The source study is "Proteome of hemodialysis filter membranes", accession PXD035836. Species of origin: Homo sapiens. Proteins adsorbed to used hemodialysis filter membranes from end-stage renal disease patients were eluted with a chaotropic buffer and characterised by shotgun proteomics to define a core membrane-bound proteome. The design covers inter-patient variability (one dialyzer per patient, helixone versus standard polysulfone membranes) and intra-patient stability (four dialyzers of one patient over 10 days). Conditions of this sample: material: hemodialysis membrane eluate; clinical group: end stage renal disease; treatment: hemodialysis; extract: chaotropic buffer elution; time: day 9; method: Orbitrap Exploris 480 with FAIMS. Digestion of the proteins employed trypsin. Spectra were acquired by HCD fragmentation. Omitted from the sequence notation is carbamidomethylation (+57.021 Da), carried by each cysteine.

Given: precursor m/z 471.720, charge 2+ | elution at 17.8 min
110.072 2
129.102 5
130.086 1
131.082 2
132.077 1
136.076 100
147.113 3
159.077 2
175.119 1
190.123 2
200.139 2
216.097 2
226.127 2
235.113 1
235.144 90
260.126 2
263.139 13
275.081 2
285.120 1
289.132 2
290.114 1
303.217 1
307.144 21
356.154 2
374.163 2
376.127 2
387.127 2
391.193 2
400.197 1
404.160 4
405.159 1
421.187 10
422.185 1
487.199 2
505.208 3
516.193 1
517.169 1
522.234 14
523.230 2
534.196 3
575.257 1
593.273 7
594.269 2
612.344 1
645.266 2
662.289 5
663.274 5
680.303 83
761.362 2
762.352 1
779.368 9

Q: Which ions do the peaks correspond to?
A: y1+ at 147.113 | y2+ at 307.144 | y3+ at 421.187 | y4+ at 522.234 | y5+ at 593.273 | y6+ at 680.303 | y7+ at 779.368 | b2+ at 263.139 | y1-H2O+ at 129.102 | y1-NH3+ at 130.086 | y2-H2O+ at 289.132 | y2-NH3+ at 290.114 | y3-NH3+ at 404.160 | y4-NH3+ at 505.208 | y5-H2O+ at 575.257 | y6-H2O+ at 662.289 | y6-NH3+ at 663.274 | y7-H2O+ at 761.362 | y7-NH3+ at 762.352 | a2+ at 235.144 | int(SA-CO) at 131.082 | int(SA) at 159.077 | int(TN) at 216.097 | int(SAT) at 260.126 | int(NC) at 275.081 | int(TNC) at 376.127 | imm. Y at 136.076

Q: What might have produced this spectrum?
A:
  YVSATNCK	very strong